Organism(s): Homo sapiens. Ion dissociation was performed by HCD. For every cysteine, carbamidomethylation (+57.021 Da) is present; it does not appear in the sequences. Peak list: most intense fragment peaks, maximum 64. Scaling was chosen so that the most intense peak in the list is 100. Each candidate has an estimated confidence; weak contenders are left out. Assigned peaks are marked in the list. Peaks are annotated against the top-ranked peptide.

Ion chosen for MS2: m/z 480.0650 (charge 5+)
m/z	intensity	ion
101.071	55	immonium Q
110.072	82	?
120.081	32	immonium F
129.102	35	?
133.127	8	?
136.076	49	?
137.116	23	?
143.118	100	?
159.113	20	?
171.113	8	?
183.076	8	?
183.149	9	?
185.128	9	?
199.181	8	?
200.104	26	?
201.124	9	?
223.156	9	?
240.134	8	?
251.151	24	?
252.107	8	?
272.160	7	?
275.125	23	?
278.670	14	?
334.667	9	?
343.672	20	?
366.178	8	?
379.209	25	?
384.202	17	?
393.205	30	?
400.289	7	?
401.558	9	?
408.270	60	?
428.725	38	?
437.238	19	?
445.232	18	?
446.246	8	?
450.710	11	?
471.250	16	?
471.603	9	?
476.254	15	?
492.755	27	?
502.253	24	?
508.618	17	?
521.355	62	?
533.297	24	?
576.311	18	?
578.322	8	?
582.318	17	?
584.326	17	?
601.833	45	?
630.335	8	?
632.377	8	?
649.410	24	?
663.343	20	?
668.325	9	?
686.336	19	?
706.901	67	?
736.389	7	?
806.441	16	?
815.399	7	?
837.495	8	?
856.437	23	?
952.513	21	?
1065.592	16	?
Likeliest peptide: PEQEMVQVFIPAQAVGAIIGKK(+43.01) [0.40]; else (+43.01)-PEQEMVQVFIPAQAVGAIIGKK [0.15]; else another sequence or form [0.45]
Measured neutral mass: 2395.289 Da